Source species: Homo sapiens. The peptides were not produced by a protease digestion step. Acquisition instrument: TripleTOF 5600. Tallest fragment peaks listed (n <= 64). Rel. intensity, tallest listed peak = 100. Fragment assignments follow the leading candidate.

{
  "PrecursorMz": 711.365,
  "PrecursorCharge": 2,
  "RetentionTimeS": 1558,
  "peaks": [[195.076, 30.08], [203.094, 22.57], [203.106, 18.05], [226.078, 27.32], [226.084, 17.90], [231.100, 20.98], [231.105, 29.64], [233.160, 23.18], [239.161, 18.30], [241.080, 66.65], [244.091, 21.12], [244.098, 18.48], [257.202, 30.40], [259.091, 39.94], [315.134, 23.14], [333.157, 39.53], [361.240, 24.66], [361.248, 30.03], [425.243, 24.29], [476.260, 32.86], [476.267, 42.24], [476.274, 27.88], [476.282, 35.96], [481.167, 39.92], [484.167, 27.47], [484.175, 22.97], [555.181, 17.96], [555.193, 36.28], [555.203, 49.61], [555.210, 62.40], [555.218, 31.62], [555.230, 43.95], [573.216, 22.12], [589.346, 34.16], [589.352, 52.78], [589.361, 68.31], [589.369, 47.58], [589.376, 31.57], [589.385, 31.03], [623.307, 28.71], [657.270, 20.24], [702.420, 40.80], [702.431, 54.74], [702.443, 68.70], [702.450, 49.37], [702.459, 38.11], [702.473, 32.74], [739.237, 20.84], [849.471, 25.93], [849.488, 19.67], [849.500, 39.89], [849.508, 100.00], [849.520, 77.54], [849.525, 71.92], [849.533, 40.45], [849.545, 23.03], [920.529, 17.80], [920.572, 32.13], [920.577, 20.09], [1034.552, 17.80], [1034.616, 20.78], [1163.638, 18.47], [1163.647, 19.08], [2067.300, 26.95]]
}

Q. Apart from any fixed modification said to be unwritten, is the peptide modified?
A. Negative.

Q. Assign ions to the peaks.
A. 361.25 [y3] | 476.27 [y4] | 589.35 [y5] | 702.44 [y6] | 849.51 [y7] | 425.24 [y7(2+)] | 920.53 [y8] | 1034.62 [y9] | 1163.64 [y10] | 259.09 [b2] | 573.22 [b5] | 241.08 [b2-18] | 484.17 [b4-18] | 555.20 [b5-18] | 231.10 [a2] | 315.13 [int(ENA)] | 333.16 [int(NAF)]

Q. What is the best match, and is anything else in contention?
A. EEENAFILDTLK - 99%

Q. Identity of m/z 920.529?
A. Ion: y8. m/z: 920.529. Corresponds to the last 8 residues (AFILDTLK), charge 1+.

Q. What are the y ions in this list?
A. y3, y4, y5, y6, y7, y8, y9 and y10.